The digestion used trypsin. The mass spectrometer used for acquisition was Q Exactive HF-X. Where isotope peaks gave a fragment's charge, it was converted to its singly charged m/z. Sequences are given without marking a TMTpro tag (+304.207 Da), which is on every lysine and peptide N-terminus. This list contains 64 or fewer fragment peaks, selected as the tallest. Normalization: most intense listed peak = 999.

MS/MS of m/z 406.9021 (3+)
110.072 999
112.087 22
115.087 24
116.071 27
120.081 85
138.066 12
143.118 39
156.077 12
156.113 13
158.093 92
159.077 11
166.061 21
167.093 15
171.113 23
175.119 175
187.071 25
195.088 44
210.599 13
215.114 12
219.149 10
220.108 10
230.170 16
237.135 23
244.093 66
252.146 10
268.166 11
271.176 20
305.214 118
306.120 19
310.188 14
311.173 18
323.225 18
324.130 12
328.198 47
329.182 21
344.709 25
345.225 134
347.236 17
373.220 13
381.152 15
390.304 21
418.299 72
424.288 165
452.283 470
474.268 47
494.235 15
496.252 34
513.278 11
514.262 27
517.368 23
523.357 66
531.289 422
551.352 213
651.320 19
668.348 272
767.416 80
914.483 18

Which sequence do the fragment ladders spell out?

Precursor record: m/z 406.9021 | charge 3+ | neutral mass 1217.684 Da.

From a start of water plus a proton (19.018), the y ions read from the C-terminal end:
y1 175.119: +156.101 = R
y3 345.225: +170.106 = a mass that would fit A + V, or G + L/I
y4 474.268: +129.043 = E
y5 531.289: +57.021 = G
y6 668.348: +137.059 = H
y7 767.416: +99.068 = V
Last y ion to MH+: 451.28 = F with the terminal +304.21

b series read N-terminus first; origin at a proton (1.007):
b1 452.283: +451.276 = F with the terminal +304.21
b2 551.352: +99.069 = V

Sequence with mass gaps: FVHGE[170.106]R.

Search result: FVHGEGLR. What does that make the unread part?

GL weighs 170.106, for the gap of 170.106.
Calculated mass 1217.684 Da; observed 1217.684 Da.

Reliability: 0.99
What each peak is:
110.072	imm(H)
112.087	imm(R-NH3)
120.081	imm(F)
143.118	int. GL-CO
158.093	y1-NH3
159.077	int. GE-CO
167.093	int. HG-CO
171.113	int. GL
175.119	y1
187.071	int. GE
195.088	int. HG
237.135	int. VH
244.093	int. GEG
271.176	y2-NH3
305.214	cleaved tag
306.120	int. HGE-H2O
324.130	int. HGE
328.198	y3-NH3
344.709	b3^2+
345.225	y3
373.220	b4^2+
381.152	int. HGEG
424.288	a1
452.283	b1
474.268	y4
513.278	y5-H2O
514.262	y5-NH3
523.357	a2
531.289	y5
551.352	b2
651.320	y6-NH3
668.348	y6
767.416	y7